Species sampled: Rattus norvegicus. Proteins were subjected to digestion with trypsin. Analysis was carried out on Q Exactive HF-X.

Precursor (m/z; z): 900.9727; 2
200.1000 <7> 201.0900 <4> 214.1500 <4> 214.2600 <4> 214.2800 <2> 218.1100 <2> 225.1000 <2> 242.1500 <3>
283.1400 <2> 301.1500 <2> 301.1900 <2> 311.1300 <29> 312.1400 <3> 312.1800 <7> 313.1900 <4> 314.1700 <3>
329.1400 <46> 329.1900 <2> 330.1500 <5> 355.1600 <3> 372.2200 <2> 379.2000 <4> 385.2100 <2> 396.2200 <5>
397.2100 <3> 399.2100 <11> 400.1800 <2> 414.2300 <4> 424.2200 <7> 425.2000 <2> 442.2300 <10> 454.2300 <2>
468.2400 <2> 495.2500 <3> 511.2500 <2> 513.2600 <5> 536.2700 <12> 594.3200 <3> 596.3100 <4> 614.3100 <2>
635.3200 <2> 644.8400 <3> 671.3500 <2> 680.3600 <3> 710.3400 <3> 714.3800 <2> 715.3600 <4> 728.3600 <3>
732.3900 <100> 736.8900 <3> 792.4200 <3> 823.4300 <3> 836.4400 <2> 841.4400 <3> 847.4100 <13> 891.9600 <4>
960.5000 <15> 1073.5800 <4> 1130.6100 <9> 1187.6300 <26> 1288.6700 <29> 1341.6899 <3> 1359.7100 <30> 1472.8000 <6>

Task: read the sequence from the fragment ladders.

Precursor: m/z 900.9727; charge: 2+; neutral mass: 1799.931 Da.

From a start of water plus a proton (19.018), the y ions read from the C-terminal end:
y2 312.1800: +293.1622 = a gap, perhaps H + R
y3 399.2100: +87.0300 = S
y4 536.2700: +137.0600 = H
y6 732.3900: +196.1200 = a gap, perhaps P + V
y7 847.4100: +115.0200 = D
y8 960.5000: +113.0900 = L/I
y9 1073.5800: +113.0800 = L/I
y10 1130.6100: +57.0300 = G
y11 1187.6300: +57.0200 = G
y12 1288.6700: +101.0400 = T
y13 1359.7100: +71.0400 = A
y14 1472.8000: +113.0900 = L/I
Remainder from the last y ion to MH+: 328.14 = a stretch that the mass alone does not identify

The b series goes from the N-terminus, and its starting value is a proton (1.007):
b2 201.0900: +200.0827 = a gap, perhaps A + E
b3 329.1400: +128.0500 = Q
b4 442.2300: +113.0900 = L/I
b5 513.2600: +71.0300 = A
b6 614.3100: +101.0500 = T
b(n) 728.3600: +114.0500 = a gap consistent with N, or G + G
b(n) 841.4400: +113.0800 = L/I

Partial sequence: {200.0827}QLATGGLLD{196.1200}HS{293.1622}. L stands for leucine or isoleucine, which have the same mass.

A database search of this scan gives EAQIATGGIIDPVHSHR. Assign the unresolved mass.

EA weighs 200.080, for the gap of 200.0827.
PV weighs 196.121, for the gap of 196.1200.
HR weighs 293.160, for the gap of 293.1622.
Whole peptide: calculated 1799.928 Da, measured 1799.931.

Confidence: very high
Matched peaks: 312.18 (y2) | 399.21 (y3) | 536.27 (y4) | 732.39 (y6) | 847.41 (y7) | 960.50 (y8) | 1073.58 (y9) | 1130.61 (y10) | 1187.63 (y11) | 594.32 (y11²⁺) | 1288.67 (y12) | 644.84 (y12²⁺) | 1359.71 (y13) | 680.36 (y13²⁺) | 1472.80 (y14) | 736.89 (y14²⁺) | 836.44 (y16²⁺) | 201.09 (b2) | 329.14 (b3) | 442.23 (b4) | 513.26 (b5) | 614.31 (b6) | 728.36 (b8) | 841.44 (b9) | 714.38 (y6-H2O) | 715.36 (y6-NH3) | 1341.69 (y13-H2O) | 671.35 (y13-H2O²⁺) | 792.42 (y15-NH3²⁺) | 311.13 (b3-H2O) | 424.22 (b4-H2O) | 425.20 (b4-NH3) | 495.25 (b5-H2O) | 596.31 (b6-H2O) | 710.34 (b8-H2O) | 823.43 (b9-H2O) | 301.15 (a3) | 891.96 (prec-H2O²⁺) | 225.10 (internal HS) | 242.15 (internal QI)